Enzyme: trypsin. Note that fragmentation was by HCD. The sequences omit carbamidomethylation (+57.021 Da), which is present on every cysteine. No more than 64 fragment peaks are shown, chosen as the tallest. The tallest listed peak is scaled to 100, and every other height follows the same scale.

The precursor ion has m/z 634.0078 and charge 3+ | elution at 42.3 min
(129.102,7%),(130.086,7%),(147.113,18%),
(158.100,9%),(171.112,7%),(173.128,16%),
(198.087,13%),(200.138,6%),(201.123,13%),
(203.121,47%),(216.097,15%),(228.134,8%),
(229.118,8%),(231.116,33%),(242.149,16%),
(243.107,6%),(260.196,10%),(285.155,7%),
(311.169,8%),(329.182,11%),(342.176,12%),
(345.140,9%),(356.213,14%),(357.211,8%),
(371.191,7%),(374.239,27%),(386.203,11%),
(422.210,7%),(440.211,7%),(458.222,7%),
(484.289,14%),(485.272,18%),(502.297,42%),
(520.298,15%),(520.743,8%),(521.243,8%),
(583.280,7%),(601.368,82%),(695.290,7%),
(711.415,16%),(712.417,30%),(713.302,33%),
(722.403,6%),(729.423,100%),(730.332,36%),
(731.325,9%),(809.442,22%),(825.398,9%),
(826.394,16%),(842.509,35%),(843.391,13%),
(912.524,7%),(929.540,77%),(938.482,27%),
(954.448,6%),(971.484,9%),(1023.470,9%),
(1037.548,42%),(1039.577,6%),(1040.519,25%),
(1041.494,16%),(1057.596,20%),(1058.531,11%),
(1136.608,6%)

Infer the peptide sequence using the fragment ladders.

Charge 3+ and m/z 634.0078 put the neutral mass of the precursor at 1899.002 Da.

We read the y series from the C-terminus, starting from water plus a proton (19.018):
y1 147.113: +128.095 = K
y2 260.196: +113.083 = L/I
y3 374.239: +114.043 = N
y4 502.297: +128.058 = Q
y5 601.368: +99.071 = V
y6 729.423: +128.055 = Q
y7 842.509: +113.086 = L/I
y8 929.540: +87.031 = S
y9 1057.596: +128.056 = Q
End of the y ladder to MH+: 842.41 = unidentified residues

b series | from N-terminus | start H+ (1.007):
b2 171.112: +170.105 = a gap (could be A + V, or G + L/I, in either order)
b3 285.155: +114.043 = N
b4 386.203: +101.048 = T
b? 730.332: +344.129 = unidentified residues
b? 971.484: +241.152 = a gap (could be L/I + Q, in either order)

Between the cleavages of b 730.332 and y 1057.596, by the precursor mass: 113.09 = L/I

From these steps alone: <170.105>NT<344.129>LQSLQVQNLK. Each L may be isoleucine.

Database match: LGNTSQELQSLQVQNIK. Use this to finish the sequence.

Gap 170.105 -> LG (170.106)
Gap 344.129 -> SQE (344.133)
Total: 1899.006 Da calculated, 1899.002 Da from the precursor.

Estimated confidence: secure
Fragment ions:
129.102: y1-H2O
130.086: y1-NH3
147.113: y1
171.112: b2
173.128: int. SL-CO
198.087: int. NT-H2O
200.138: int. QV-CO
201.123: int. SL
216.097: int. NT
228.134: int. QV
242.149: int. LQ
243.107: int. QN
260.196: y2
285.155: b3
311.169: int. LQS-H2O
329.182: int. LQS
342.176: int. VQN
345.140: int. SQE
357.211: y3-NH3
371.191: int. QEL
374.239: y3
386.203: b4
458.222: int. SQEL
484.289: y4-H2O
485.272: y4-NH3
502.297: y4
520.298: y9-H2O^2
583.280: b6-H2O
601.368: y5
713.302: b7-NH3
729.423: y6
730.332: b7
826.394: b8-NH3
842.509: y7
929.540: y8
954.448: b9-NH3
971.484: b9
1039.577: y9-H2O
1041.494: b10-NH3
1057.596: y9